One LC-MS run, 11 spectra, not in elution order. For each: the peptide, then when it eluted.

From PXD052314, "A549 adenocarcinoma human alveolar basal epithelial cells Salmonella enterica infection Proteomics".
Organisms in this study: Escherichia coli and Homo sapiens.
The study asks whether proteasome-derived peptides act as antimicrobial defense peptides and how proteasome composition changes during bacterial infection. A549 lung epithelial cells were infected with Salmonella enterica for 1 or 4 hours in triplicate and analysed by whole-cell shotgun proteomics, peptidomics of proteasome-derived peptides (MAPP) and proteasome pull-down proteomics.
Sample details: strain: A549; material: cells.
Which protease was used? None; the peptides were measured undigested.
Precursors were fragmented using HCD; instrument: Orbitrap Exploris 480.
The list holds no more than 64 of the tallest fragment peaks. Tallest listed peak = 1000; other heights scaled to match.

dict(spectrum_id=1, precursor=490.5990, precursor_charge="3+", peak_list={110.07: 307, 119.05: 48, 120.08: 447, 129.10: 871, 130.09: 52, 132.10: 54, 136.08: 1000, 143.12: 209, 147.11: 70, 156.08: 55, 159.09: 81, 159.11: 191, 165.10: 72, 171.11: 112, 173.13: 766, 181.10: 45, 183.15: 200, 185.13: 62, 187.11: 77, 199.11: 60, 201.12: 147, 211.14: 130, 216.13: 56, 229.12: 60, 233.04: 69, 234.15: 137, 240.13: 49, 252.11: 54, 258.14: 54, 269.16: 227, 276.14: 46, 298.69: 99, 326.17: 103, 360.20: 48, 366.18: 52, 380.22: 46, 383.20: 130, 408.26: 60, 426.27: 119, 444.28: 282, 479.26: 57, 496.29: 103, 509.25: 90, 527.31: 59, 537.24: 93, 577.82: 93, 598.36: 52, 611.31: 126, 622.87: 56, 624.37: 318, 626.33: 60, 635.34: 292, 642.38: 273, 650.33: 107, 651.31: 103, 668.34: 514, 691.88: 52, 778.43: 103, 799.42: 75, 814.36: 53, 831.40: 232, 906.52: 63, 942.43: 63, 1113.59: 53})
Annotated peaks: 120.08 Imm-F | 129.10 y1-18 | 130.09 y1-17 | 147.11 y1 | 159.09 Imm-W | 173.13 a2 | 201.12 b2 | 216.13 y2-18 | 234.15 y2 | 577.82 y9^2 | 626.33 y10-18^2 | 635.34 y10^2 | 650.33 y5 | 691.88 y11^2 | 778.43 y6 | 906.52 y7
Putative IDs: {"SLDTFKKMWVSK": "secure"}
Another precursor seems to contribute: KLTTPTYGDLNHL, 3+, precursor 491.60. Ions: 132.10 y1 | 269.16 y2 | 383.20 y3 | 444.28 b4 | 496.29 y4 | 611.31 y5 | 642.38 b6 | 668.34 y6 | 831.40 y7
Retention time: 51.7 min

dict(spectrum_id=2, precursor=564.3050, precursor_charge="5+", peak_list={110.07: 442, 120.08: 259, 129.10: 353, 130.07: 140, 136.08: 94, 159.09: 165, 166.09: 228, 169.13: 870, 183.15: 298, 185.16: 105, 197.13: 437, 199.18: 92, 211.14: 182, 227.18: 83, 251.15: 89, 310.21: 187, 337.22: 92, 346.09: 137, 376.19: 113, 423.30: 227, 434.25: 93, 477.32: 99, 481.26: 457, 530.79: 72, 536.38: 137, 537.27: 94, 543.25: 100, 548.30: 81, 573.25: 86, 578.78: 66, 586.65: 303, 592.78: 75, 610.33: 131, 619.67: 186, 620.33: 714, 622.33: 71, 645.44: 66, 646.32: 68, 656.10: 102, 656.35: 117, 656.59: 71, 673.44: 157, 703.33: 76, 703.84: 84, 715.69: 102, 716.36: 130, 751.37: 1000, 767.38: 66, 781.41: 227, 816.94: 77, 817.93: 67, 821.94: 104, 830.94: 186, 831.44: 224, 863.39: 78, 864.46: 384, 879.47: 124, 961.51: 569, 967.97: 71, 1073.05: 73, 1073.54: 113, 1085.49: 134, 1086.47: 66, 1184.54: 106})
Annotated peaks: 110.07 Imm-H | 129.10 y1-18 | 159.09 Imm-W | 169.13 a2 | 183.15 PL-28 internal | 197.13 b2 | 199.18 LL-28 internal | 211.14 PL internal | 227.18 LL internal | 251.15 LH internal | 310.21 b3 | 337.22 b6^2 | 346.09 DDD internal | 376.19 y5^2 | 423.30 b4 | 434.25 y3 | 477.32 LLLH internal | 481.26 y7^2 | 530.79 y8^2 | 536.38 b5 | 548.30 b15^3 | 586.65 b16^3 | 619.67 b17^3 | 620.33 y4 | 645.44 a6 | 673.44 b6 | 703.33 y11^2 | 703.84 y11^2 iso1 | 715.69 y18^3 | 751.37 y5 | 767.38 y12^2 | 864.46 y6 | 879.47 b16^2 | 961.51 y7 | 967.97 y16^2
Putative IDs: {"PVLLLHPLGGWTKDDDVPLMWRMK": "secure"}
Retention time: 83.3 min

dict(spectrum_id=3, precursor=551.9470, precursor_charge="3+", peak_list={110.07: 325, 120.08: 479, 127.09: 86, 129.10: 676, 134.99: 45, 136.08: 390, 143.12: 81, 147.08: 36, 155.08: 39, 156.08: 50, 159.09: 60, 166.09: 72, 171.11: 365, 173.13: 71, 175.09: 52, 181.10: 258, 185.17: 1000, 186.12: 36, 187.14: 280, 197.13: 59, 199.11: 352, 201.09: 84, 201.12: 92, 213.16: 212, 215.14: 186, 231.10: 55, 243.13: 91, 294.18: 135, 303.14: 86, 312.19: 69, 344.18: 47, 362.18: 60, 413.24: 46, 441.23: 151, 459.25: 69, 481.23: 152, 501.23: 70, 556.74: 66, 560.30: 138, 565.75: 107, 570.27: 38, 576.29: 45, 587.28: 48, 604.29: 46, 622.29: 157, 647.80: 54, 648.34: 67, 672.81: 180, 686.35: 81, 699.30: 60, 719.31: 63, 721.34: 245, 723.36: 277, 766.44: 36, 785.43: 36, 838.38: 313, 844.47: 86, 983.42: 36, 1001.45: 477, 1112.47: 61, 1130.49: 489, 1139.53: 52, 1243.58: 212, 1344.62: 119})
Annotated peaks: 110.07 Imm-H | 120.08 Imm-F | 136.08 Imm-Y | 166.09 y1 | 171.11 PT-28 internal | 181.10 PT-18 internal | 185.17 a2 | 187.14 TI-28 internal | 197.13 TI-18 internal | 199.11 PT internal | 213.16 b2 | 215.14 TI internal | 243.13 IE internal | 294.18 IPT-18 internal | 303.14 y2 | 312.19 IPT internal | 344.18 TIE internal | 362.18 y5^2 | 441.23 y3-18 | 459.25 y3 | 481.23 y11^3 | 501.23 y7^2 | 556.74 y8-18^2 | 560.30 y4 | 565.75 y8^2 | 622.29 y9^2 | 672.81 y10^2 | 721.34 y11^2 | 723.36 y5 | 838.38 y6 | 1001.45 y7 | 1112.47 y8-18 | 1130.49 y8 | 1243.58 y9 | 1344.62 y10
Putative IDs: {"VIPTIEYDYTRHF": "secure"}
Retention time: 60.3 min

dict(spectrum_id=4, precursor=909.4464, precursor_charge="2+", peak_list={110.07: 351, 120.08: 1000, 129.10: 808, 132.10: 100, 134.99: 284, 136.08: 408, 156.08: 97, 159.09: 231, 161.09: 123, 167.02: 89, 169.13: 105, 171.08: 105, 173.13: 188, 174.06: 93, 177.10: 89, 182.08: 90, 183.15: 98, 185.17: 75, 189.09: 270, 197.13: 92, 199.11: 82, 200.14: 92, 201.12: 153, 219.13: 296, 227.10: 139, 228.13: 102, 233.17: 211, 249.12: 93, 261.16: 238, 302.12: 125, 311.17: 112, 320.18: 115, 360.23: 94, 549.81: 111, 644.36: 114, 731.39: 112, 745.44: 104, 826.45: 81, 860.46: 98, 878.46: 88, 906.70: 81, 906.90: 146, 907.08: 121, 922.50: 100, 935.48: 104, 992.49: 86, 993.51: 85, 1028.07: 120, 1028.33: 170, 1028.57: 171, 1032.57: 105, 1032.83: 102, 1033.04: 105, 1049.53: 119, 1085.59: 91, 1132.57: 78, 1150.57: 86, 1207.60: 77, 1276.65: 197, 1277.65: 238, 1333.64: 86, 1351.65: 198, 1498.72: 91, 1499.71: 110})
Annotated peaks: 110.07 Imm-H | 120.08 Imm-F | 132.10 y1 | 201.12 y2-18 | 219.13 y2 | 233.17 a2 | 261.16 b2 | 320.18 y3 | 360.23 b3 | 644.36 b5 | 731.39 b6 | 860.46 b7-18 | 878.46 b7 | 935.48 b8 | 992.49 b9 | 1049.53 b10 | 1132.57 b11-18 | 1150.57 b11 | 1207.60 b12 | 1333.64 b14-18 | 1351.65 b14 | 1498.72 b15 | 1499.71 b15 iso1
Putative IDs: {"FLVFHSFGGGTGSGFTSL": "secure"}
Retention time: 85.2 min

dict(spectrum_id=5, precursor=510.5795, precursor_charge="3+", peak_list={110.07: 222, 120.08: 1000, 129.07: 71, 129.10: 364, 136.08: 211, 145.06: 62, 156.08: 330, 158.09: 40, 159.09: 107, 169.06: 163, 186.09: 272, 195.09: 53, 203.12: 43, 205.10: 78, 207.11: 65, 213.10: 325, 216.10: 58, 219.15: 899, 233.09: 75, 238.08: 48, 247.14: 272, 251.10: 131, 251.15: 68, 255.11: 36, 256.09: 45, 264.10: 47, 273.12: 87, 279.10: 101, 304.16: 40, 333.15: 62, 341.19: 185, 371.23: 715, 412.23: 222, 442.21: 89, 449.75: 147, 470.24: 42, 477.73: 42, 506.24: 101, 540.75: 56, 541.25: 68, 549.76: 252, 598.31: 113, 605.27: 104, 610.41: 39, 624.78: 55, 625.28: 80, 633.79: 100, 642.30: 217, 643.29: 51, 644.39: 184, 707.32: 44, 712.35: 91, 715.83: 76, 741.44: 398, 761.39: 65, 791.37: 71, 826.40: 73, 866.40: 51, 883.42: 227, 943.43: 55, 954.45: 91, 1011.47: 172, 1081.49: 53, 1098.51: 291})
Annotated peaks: 110.07 Imm-H | 120.08 Imm-F | 129.07 GA internal | 145.06 SG internal | 156.08 y1 | 158.09 GQ-28 internal | 159.09 Imm-W | 186.09 GQ internal | 195.09 y2-18 | 205.10 FG internal | 213.10 y2 | 216.10 QS internal | 219.15 a2 | 247.14 b2 | 255.11 GQS-18 internal | 273.12 GQS internal | 304.16 b3 | 333.15 FGQ internal | 341.19 y3 | 412.23 y4 | 442.21 y8^2 | 477.73 y9^2 | 506.24 y10^2 | 540.75 y11-18^2 | 541.25 y11-17^2 | 549.76 y11^2 | 598.31 y5 | 633.79 y13-17^2 | 642.30 y13^2 | 707.32 y14-17^2 | 712.35 y6 | 715.83 y14^2 | 826.40 y7 | 866.40 y8-17 | 883.42 y8 | 954.45 y9 | 1011.47 y10 | 1081.49 y11-17 | 1098.51 y11
Putative IDs: {"VFGQSGAGNNWAKGH": "secure"}
Retention time: 32.7 min

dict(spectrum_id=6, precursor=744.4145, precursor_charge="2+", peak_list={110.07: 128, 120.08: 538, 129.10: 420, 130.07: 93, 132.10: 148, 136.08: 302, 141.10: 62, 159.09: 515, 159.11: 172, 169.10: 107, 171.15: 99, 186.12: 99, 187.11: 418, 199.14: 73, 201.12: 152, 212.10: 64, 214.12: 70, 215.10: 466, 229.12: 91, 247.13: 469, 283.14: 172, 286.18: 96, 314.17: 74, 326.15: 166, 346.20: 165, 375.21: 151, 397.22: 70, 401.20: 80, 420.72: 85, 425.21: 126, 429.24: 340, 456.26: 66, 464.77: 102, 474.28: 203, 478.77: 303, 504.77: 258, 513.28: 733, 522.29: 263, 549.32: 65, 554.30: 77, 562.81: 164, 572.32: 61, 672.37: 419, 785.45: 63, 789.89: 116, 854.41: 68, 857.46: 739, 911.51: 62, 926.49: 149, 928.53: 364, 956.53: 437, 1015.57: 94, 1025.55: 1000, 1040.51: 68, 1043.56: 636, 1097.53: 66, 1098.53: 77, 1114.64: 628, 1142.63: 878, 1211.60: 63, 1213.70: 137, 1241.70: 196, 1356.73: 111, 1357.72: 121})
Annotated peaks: 120.08 Imm-F | 132.10 y1 | 159.11 VS-28 internal | 169.10 VS-18 internal | 171.15 VV-28 internal | 186.12 NV-28 internal | 187.11 VS internal | 199.14 VV internal | 214.12 NV internal | 215.10 VD internal | 229.12 y2-18 | 247.13 y2 | 286.18 VSV internal | 314.17 VVD internal | 346.20 y3 | 375.21 b3 | 401.20 SVVD internal | 420.72 b8-17^2 | 429.24 b8^2 | 474.28 b4 | 478.77 b9^2 | 513.28 b10-18^2 | 522.29 b10^2 | 554.30 b5-17 | 562.81 b11-18^2 | 857.46 b8 | 928.53 a9 | 956.53 b9 | 1015.57 a10 | 1025.55 b10-18 | 1043.56 b10 | 1114.64 a11 | 1142.63 b11 | 1213.70 a12 | 1241.70 b12 | 1356.73 b13
Putative IDs: {"AFRVPTANVSVVDL": "secure"}
Retention time: 72.4 min

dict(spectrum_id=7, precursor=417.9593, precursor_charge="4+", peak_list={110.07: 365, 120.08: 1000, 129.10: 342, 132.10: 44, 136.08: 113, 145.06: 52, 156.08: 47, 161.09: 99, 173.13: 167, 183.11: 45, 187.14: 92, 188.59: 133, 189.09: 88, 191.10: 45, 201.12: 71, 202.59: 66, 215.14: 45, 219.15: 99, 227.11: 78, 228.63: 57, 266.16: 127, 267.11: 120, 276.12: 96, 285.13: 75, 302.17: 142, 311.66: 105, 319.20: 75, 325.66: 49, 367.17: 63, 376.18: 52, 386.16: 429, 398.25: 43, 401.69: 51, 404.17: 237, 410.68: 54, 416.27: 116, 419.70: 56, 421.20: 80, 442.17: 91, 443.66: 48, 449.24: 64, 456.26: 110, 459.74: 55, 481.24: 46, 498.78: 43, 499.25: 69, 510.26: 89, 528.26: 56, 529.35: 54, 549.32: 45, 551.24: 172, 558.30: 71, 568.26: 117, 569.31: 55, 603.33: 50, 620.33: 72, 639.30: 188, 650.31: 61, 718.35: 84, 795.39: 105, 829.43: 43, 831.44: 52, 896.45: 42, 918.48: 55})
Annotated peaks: 110.07 Imm-H | 120.08 Imm-F | 161.09 TS-28 internal | 173.13 VT-28 internal | 183.11 VT-18 internal | 189.09 TS internal | 191.10 y2 | 201.12 VT internal | 202.59 b3^2 | 228.63 y4^2 | 266.16 HK internal | 267.11 b2 | 276.12 b4^2 | 285.13 HF internal | 302.17 y5^2 | 319.20 y3 | 325.66 b5^2 | 376.18 b6^2 | 386.16 b3-18 | 404.17 b3 | 419.70 b7^2 | 456.26 y4 | 459.74 y8^2 | 510.26 y9^2 | 528.26 DFHK internal | 551.24 b4 | 603.33 y5 | 650.31 b5 | 718.35 y6 | 831.44 y7 | 918.48 y8
Putative IDs: {"HEHFVTSLDFHKTA": "secure"}
Another precursor seems to contribute: SGLTTGVAFGHHA, 3+, precursor 418.88. Ions: 145.06 b2 | 227.11 y2 | 421.20 y4 | 568.26 y5 | 639.30 y6 | 795.39 y8
Retention time: 38.5 min

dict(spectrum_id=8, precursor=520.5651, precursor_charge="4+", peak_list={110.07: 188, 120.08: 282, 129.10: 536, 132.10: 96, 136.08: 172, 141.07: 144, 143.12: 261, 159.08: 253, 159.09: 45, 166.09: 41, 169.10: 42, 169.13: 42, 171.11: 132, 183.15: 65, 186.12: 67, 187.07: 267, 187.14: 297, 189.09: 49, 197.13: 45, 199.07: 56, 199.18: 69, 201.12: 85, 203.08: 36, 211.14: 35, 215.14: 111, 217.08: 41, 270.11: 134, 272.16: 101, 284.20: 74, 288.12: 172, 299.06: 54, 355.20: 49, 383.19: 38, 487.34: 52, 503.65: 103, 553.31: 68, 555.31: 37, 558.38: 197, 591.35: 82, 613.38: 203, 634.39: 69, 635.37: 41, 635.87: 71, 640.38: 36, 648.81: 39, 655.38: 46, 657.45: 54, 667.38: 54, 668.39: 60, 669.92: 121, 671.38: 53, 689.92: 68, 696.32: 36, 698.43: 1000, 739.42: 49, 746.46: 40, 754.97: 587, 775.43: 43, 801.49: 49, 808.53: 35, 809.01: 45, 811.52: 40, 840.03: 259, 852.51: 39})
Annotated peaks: 129.10 y1-18 | 143.12 LG-28 internal | 159.08 a2 | 171.11 LG internal | 187.07 b2 | 187.14 TL-28 internal | 197.13 TL-18 internal | 201.12 y2-17 | 215.14 TL internal | 270.11 b3-18 | 272.16 TLG internal | 284.20 LGI internal | 288.12 b3 | 487.34 y4 | 503.65 y15^3 | 558.38 y5 | 613.38 y12^2 | 667.38 b14-18^2 | 669.92 y13^2 | 689.92 y14-17^2 | 698.43 y14^2 | 746.46 y15-17^2 | 754.97 y15^2 | 811.52 y16^2 | 840.03 y17^2
Putative IDs: {"GETLGIIGLGRVGQAVALRAK": "secure"}
Retention time: 67.2 min

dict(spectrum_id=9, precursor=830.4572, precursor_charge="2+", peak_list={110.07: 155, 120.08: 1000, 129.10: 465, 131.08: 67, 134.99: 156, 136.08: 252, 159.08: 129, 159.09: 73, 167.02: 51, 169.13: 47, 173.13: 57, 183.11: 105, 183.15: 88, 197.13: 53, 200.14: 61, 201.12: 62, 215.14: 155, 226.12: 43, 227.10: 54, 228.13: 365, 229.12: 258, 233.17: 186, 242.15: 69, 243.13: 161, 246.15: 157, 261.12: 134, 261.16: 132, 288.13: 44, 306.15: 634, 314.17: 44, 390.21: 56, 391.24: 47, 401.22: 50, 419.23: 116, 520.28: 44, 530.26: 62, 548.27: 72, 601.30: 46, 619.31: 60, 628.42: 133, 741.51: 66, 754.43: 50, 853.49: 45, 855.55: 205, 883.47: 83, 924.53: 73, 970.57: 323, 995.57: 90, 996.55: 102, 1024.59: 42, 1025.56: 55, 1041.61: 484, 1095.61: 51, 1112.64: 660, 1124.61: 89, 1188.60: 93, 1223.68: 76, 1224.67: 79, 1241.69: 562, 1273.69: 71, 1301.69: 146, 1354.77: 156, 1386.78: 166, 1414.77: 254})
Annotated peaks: 120.08 Imm-F | 131.08 a2 | 159.08 b2 | 215.14 LE-28 internal | 228.13 y2-18 | 229.12 y2-17 | 233.17 FL-28 internal | 242.15 IQ internal | 243.13 LE internal | 246.15 y2 | 261.16 FL internal | 288.13 b3-18 | 306.15 b3 | 314.17 LEA internal | 401.22 b4-18 | 419.23 b4 | 520.28 a5 | 530.26 b5-18 | 548.27 b5 | 601.30 b6-18 | 619.31 b6 | 628.42 y5 | 855.55 y7 | 970.57 y8 | 1024.59 y9-17 | 1041.61 y9 | 1095.61 y10-17 | 1112.64 y10 | 1188.60 b11 | 1223.68 y11-18 | 1224.67 y11-17 | 1241.69 y11 | 1273.69 a12 | 1301.69 b12 | 1354.77 y12 | 1386.78 a13 | 1414.77 b13
Putative IDs: {"SAFLEAADNLRLIQV": "secure"}
Retention time: 86.5 min

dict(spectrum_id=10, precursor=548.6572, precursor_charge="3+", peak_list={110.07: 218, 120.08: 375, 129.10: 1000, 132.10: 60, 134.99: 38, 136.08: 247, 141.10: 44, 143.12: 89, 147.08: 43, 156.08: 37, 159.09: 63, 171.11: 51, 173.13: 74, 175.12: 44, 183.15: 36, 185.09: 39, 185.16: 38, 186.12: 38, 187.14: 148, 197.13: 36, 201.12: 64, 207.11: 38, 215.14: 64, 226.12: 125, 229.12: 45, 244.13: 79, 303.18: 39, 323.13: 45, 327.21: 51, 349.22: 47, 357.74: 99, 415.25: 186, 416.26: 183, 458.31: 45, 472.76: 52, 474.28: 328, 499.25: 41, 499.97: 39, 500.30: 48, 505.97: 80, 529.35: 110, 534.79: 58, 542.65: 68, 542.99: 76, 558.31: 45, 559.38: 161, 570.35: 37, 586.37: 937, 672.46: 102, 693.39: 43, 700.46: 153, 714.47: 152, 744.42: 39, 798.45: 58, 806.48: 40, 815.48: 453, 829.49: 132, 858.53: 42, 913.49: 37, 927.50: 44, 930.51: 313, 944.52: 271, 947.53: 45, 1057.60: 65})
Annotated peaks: 120.08 Imm-F | 143.12 GL-28 internal | 147.08 y1 | 171.11 GL internal | 186.12 KG internal | 201.12 ID-28 internal | 229.12 ID internal | 244.13 DK internal | 303.18 y2 | 327.21 b3 | 349.22 y6-17^2 | 357.74 y6^2 | 415.25 y7^2 | 416.26 y3 | 472.76 y8^2 | 474.28 b4 | 542.65 precursor-18^3 | 542.99 precursor-17^3 | 558.31 b10^2 | 570.35 b5-17 | 586.37 y5 | 700.46 b6 | 714.47 y6 | 798.45 b7-17 | 815.48 b7 | 829.49 y7 | 913.49 b8-17 | 930.51 b8 | 944.52 y8 | 1057.60 y9
Putative IDs: {"RGLFIIDDKGILRQ": "secure"}
Retention time: 61.6 min

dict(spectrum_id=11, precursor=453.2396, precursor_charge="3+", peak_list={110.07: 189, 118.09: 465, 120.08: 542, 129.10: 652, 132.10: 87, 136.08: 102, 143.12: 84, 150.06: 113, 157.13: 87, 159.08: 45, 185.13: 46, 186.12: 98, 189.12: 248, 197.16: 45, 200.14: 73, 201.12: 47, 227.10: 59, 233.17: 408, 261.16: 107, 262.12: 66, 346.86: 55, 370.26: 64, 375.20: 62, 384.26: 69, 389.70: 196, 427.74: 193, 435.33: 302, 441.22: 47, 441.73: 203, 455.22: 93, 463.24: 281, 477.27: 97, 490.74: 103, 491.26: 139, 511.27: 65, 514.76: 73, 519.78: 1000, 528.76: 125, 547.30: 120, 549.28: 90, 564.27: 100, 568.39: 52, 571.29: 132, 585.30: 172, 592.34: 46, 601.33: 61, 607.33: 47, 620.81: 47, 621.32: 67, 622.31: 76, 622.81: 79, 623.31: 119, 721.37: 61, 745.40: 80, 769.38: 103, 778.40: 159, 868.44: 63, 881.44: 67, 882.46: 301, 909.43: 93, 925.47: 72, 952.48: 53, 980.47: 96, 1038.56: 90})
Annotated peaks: 110.07 Imm-H | 118.09 y1 | 120.08 Imm-F | 189.12 y2 | 233.17 a2 | 261.16 b2 | 262.12 FN internal | 375.20 b3 | 441.73 b7^2 | 491.26 b8^2 | 511.27 b9-17^2 | 519.78 b9^2 | 549.28 y10^2 | 571.29 b5-18 | 585.30 b10^2 | 620.81 b11^2 | 621.32 b11^2 iso1 | 622.81 y11^2 | 623.31 y11^2 iso1 | 745.40 b6 | 882.46 b7 | 1038.56 b9
Putative IDs: {"LFNVDRHVGMAV": "secure"}
Retention time: 53.1 min